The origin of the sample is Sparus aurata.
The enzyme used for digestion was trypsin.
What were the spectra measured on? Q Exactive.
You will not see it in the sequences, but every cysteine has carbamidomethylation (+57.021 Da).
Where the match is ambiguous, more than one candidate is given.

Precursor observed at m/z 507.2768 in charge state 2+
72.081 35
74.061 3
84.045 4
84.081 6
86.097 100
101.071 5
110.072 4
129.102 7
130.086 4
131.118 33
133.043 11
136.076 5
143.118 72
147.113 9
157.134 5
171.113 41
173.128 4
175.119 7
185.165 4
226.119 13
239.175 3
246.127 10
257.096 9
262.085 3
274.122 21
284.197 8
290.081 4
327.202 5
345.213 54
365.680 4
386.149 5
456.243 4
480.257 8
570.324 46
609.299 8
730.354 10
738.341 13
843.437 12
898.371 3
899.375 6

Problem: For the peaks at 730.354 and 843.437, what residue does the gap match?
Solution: The gap amounts to 113.083; the matching residue is leucine or isoleucine (L/I) at residue mass 113.084.

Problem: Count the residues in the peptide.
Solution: It contains 9 residues.

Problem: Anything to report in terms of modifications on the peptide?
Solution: No, there is none to report.

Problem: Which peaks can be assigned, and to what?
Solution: y1 (147.113) | y3 (345.213) | y5 (570.324) | y6 (730.354) | y6^2 (365.680) | y7 (843.437) | b2 (171.113) | b3 (284.197) | y1-18 (129.102) | y1-17 (130.086) | y3-18 (327.202) | y4-17 (456.243) | a2 (143.118) | int PQ (226.119) | int LC-28 (246.127) | int LC (274.122) | int CPQ (386.149) | immonium V (72.081) | immonium T (74.061) | immonium Q-17 (84.045) | immonium K-17 (84.081) | immonium L/I (86.097) | immonium Q (101.071) | immonium C(cam) (133.043)

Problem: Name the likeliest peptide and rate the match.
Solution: AVLCPQPTK
Posterior probability: 99%
Not ruled out: none close

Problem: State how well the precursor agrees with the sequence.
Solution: Theoretical m/z 507.2761; mass error +1.5 ppm.

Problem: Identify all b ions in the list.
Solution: b2 and b3.

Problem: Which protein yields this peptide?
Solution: small monomeric GTPase (rac2, A0A671W385), residues 179 to 187.

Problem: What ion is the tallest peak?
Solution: The peak at m/z 86.097 comes from immonium L/I, that is, the immonium ion of leucine or isoleucine.